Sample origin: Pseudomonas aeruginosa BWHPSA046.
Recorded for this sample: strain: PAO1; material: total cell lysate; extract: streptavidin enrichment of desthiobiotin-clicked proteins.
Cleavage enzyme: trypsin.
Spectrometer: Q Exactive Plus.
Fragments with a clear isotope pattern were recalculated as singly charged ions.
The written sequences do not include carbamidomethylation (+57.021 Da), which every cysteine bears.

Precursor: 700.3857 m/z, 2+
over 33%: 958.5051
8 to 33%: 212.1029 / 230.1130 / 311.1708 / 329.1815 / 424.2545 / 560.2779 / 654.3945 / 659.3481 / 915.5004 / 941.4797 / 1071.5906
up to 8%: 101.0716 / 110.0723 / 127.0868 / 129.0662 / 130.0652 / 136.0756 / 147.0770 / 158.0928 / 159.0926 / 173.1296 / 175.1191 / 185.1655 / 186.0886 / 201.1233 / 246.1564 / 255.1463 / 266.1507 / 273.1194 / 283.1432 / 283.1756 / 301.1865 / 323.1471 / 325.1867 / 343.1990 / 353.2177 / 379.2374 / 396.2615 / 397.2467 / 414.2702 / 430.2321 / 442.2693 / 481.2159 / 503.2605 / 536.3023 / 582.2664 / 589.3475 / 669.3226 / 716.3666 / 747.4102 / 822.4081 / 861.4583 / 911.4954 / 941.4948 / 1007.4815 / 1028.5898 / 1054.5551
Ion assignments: 958.5051 y9+; 311.1708 b4-H2O+; 329.1815 b4+; 1071.5906 y10+; 941.4797 y9-NH3+; 212.1029 b3-H2O+; 230.1130 b3+; 424.2545 b5-H2O+; 414.2702 a5+; 175.1191 y1+; 301.1865 a4+; 201.1233 int. TV; 325.1867 int. LPN; 861.4583 y8+; 536.3023 y10++; 442.2693 b5+; 747.4102 y7+; 129.0662 b2+; 173.1296 int. TV-CO; 101.0716 a2+; 158.0928 y1-NH3+; 273.1194 int. NGT; 589.3475 y5+; 1054.5551 y10-NH3+
Shortlist:
1) GATVLPNGTGK(+43.01)SVR, strong
Chemical formula: C58H102N20O20 | Theoretical neutral mass: 1398.7579 Da | Error: -0.8 ppm | Protein: Large ribosomal subunit protein uL1 (rplA, Q9HWC6) | Residues: 61-74 | Organism: Pseudomonas aeruginosa